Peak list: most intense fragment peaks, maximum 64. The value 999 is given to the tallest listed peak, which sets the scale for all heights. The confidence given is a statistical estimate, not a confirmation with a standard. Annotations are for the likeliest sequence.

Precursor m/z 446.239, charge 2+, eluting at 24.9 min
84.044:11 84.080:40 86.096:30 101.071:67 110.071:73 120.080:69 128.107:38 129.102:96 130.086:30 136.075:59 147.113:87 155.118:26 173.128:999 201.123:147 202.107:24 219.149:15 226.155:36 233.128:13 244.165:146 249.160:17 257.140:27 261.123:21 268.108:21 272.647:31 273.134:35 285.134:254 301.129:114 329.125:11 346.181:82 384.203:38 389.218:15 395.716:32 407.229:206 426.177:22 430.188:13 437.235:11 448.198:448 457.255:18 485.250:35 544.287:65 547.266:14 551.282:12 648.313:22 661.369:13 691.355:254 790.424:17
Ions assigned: y(1) +K (147.113), y(2) +P (244.165), y(3) +Y (407.229), y(4) +H (544.287), y(4) 2+ (272.647), y(5) +F (691.355), y(5) 2+ (346.181), y(6) +V (790.424), y(6) 2+ (395.716), b(2) +TV (201.123), b(4) +FH (485.250), b(5) +Y (648.313), y(1)-H2O (129.102), y(1)-NH3 (130.086), y(2)-H2O (226.155), y(3)-H2O (389.218), a(2) (173.128), a(4) (457.255), precursor-H2O 2+ (437.235), internal-YP-CO (233.128), internal-FH-CO (257.140), internal-YP (261.123), internal-HY-CO (273.134), internal-FH (285.134), internal-HY (301.129), internal-VFH (384.203), internal-FHY (448.198), internal-VFHY (547.266), imm(K-NH3) (84.080), imm(H) (110.071), imm(F) (120.080), imm(Y) (136.075)
Potential peptides:
1. TVFHYPK - very high, 99%
Modified residues: none | Elemental formula: C44H62N10O10 | Backbone bonds with an ion: 6 of 6 | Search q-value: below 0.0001 | Source protein: Uncharacterized protein (CUB97_08005, A0A2D3M5J7) | Location: 335-341 | Neutral mass: 890.463 Da | Order taken from the database: none

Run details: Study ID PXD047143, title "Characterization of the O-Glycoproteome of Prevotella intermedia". Material from Prevotella intermedia ATCC 25611 = DSM 20706 was analysed. The sample: strain: ATCC 25611. Digested with trypsin. MS instrument: Orbitrap Fusion Lumos.